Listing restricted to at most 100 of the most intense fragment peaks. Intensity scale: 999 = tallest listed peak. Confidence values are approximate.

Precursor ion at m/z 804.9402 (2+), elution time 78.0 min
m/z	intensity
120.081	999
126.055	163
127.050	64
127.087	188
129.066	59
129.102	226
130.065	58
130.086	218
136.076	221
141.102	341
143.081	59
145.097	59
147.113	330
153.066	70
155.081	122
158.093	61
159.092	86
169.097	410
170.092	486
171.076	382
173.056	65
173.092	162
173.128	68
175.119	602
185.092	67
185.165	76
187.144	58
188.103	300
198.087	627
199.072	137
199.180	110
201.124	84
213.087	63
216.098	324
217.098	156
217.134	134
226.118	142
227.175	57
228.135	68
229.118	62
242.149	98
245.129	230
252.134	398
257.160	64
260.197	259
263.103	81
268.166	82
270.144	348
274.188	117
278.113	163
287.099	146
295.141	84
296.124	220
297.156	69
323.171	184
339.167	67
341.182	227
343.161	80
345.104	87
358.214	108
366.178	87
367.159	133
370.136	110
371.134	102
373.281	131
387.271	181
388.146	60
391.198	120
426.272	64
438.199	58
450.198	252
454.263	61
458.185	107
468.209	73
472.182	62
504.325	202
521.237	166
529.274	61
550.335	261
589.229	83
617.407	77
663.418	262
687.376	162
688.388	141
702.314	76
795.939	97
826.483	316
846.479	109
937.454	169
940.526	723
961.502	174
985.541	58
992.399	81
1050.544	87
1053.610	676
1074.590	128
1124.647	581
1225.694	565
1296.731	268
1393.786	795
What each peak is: 136.076 = immonium Y; 141.102 = int(PA-28); 145.097 = int(AT-28); 155.081 = int(AT-18); 158.093 = y1-17; 169.097 = int(PA); 173.092 = int(AT); 175.119 = y1; 185.092 = int(SP); 188.103 = a2; 198.087 = b2-18; 199.072 = b2-17; 216.098 = b2; 228.135 = int(LN); 252.134 = int(PAT-18); 257.160 = y2-17; 270.144 = int(PAT); 274.188 = y2; 278.113 = int(NY); 295.141 = b3-18; 296.124 = b3-17; 341.182 = int(PATA); 366.178 = b4-18; 367.159 = b4-17; 387.271 = y3; 391.198 = int(LNY); 454.263 = int(PATAL); 468.209 = b5-17; 550.335 = y4; 663.418 = y5; 688.388 = y12-18^2; 795.939 = precursor-18^2; 826.483 = y6; 940.526 = y7; 1053.610 = y8; 1124.647 = y9; 1225.694 = y10; 1296.731 = y11; 1393.786 = y12
Match: QSPATALNYLYLVR (firm, 99%)
PTMs: none
Molecular formula: C74H117N19O21
Theoretical neutral mass: 1607.8671 Da
Error: -0.8 ppm
Share of listed intensity explained: 55%
Bonds covered: 12 of 13
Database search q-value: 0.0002
Protein match: Nuclear pore protein (PTSG_11587, F2TWJ9)
Position in protein: 480-493
Species: Salpingoeca rosetta
Neutral mass: 1607.866 Da
Order not fixed by the main ion series: Q1-S2

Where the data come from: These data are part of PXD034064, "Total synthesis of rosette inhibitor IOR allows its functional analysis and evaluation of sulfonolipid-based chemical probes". Proteolysis was carried out with trypsin.